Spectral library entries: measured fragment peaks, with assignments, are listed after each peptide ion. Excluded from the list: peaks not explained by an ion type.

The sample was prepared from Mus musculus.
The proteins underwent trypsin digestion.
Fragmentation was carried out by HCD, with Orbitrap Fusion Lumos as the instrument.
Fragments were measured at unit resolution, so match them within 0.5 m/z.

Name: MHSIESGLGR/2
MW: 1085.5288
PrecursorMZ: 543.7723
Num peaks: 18
110.11 204 Imm-H
175.11 210 y1
241.14 146 a2
252.09 157 b2-17
269.12 635 b2
338.17 111 b3-18
356.14 122 b3
469.35 264 b4 or y9-18^2+
478.40 435 y9^2+
489.30 151 y5
534.97 353 prec-18^2+
618.33 219 y6
731.38 312 y7
732.36 93 y7 iso1
800.44 91 y8-18
818.46 999 y8
819.44 386 y8 iso1
955.50 90 y9
Conf.: secure, 99%